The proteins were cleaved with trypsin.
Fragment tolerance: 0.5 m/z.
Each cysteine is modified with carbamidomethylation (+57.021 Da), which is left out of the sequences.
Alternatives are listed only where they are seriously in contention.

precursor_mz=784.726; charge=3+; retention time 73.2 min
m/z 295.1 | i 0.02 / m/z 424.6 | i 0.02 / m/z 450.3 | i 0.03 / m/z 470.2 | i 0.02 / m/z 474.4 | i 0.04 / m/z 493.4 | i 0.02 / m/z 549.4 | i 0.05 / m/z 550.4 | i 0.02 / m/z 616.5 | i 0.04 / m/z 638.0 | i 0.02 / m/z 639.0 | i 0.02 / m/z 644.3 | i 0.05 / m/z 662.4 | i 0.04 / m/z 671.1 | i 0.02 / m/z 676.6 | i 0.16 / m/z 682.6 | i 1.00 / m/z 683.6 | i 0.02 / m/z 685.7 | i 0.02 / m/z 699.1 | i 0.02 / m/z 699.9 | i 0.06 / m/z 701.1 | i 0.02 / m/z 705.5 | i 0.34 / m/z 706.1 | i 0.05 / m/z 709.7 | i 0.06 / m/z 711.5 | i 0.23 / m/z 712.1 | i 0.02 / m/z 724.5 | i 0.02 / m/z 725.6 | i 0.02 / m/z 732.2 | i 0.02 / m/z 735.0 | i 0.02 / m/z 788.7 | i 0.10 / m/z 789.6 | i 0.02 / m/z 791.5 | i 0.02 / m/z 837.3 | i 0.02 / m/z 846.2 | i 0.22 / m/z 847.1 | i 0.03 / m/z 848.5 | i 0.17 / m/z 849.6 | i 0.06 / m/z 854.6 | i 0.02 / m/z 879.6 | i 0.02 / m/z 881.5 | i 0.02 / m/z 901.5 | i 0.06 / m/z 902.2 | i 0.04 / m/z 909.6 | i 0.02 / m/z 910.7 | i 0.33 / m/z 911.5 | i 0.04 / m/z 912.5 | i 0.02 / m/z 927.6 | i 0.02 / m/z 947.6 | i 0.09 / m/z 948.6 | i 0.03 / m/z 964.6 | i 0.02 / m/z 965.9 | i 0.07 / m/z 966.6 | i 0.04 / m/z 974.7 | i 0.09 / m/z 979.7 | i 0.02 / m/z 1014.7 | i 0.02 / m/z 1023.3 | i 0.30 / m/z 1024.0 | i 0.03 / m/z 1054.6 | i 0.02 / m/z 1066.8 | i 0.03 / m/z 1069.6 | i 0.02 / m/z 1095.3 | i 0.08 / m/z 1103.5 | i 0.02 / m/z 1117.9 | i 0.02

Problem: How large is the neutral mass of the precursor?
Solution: 2351.156 Da. Working: subtract the proton mass 1.00728 from the m/z, then multiply by 3.

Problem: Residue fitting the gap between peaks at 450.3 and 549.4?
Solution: For a gap of 99.1, the match is valine (V), with residue mass 99.1.

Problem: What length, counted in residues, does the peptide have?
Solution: 21 residues.

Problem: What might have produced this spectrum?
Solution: YGSPQEDGTWNGLVGELVFKR
Estimated confidence: 99%

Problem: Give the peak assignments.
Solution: y3 450.3; y4 549.4; y7 848.5; y8 947.6; y8(2+) 474.4; y11(2+) 616.5; y14(2+) 788.7; y16(2+) 910.7; y17(2+) 974.7; y18(2+) 1023.3; y18(3+) 682.6; y19(2+) 1066.8; y19(3+) 711.5; b6 662.4; y16-H2O(2+) 901.5; y18-H2O(3+) 676.6; y19-H2O(3+) 705.5; y15(2+) or b16(2+) 846.2; y4 isotope 550.4; y7 isotope 849.6; y8 isotope 948.6